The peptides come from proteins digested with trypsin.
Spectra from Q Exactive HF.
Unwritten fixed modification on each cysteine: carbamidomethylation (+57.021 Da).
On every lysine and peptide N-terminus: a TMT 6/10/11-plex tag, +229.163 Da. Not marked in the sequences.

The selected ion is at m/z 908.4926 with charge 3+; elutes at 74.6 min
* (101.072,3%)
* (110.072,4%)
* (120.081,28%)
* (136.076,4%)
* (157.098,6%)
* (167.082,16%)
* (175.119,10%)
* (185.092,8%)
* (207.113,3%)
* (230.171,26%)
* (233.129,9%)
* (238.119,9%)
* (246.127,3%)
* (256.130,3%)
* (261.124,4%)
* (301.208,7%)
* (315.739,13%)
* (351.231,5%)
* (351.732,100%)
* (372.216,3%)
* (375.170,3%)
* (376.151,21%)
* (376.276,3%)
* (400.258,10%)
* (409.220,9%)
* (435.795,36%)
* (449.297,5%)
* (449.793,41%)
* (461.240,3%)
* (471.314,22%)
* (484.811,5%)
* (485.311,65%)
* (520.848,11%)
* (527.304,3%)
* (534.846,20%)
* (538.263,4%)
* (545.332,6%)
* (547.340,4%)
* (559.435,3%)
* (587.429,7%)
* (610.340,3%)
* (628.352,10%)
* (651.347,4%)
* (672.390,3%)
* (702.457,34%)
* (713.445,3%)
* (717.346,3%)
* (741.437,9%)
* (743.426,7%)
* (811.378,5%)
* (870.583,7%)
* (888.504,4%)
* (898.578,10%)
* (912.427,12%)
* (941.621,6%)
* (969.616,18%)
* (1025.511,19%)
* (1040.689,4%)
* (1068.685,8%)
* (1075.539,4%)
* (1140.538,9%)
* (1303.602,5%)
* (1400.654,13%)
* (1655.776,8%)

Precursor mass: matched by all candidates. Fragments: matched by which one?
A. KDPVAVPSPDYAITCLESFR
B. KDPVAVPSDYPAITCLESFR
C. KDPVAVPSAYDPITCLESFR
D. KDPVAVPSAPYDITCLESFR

D, namely KDPVAVPSAPYDITCLESFR.

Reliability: 0.99
Ion assignments: b2(2+) (351.732), b5(2+) (485.311), b4(2+) (449.793), b2 (702.457), F immonium (120.081), intact tag (230.171), internal-PYD (376.151), b6(2+) (534.846), y8 (1025.511), b5 (969.616), internal-PS-18 (167.082), y11 (1400.654), y7 (912.427), y1 (175.119), b3(2+) (400.258), b4 (898.578), internal-PSA-18 (238.119), y3 (409.220), y9 (1140.538), internal-PS (185.092), y14 (1655.776), b6 (1068.685), b1 (587.429), a4 (870.583), internal-PS-28 (157.098), a5 (941.621), y10 (1303.602), y6 (811.378), a6 (1040.689), Y immonium (136.076), y4-17(2+) (261.124), y4 (538.263), y5 (651.347), internal-PSA (256.130), internal-ITC (375.170), a1 (559.435)